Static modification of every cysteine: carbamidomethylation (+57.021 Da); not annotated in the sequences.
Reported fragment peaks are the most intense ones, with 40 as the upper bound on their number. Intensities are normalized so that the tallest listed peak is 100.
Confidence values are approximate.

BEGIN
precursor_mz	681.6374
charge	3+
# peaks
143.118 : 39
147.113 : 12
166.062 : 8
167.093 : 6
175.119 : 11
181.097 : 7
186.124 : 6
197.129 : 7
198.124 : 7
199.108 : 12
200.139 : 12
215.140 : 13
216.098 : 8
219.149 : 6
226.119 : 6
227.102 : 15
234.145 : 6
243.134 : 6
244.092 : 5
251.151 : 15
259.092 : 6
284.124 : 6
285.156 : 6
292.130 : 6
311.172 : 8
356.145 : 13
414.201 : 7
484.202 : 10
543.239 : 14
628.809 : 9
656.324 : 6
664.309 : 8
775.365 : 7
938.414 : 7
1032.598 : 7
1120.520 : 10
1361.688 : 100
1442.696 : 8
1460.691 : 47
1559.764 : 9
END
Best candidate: ITRGM[Oxidation]TNQSDTDNFPDSK
How sure: 90%
Mods: oxidation on M5
Formula: C82H131N25O34S
Calculated mass: 2041.9011 Da
Precursor error: -5.2 ppm
Intensity explained: 9%
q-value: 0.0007
Taxon: Mus musculus
Neutral mass: 2041.890 Da
Ion assignments: [(215.14, "b(2)"), (147.11, "y(1)"), (197.13, "b(2)-H2O"), (234.15, "y(2)"), (186.12, "b(3)++")]

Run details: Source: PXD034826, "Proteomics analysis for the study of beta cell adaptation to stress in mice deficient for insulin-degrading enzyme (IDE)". The origin of the sample is Mus musculus. Recorded for this sample: strain: NOD; material: pancreatic islets. enzyme=trypsin. Mass spectrometer: timsTOF. The peak lists were processed by MaxQuant, which moves fragments of known charge to their 1+ m/z.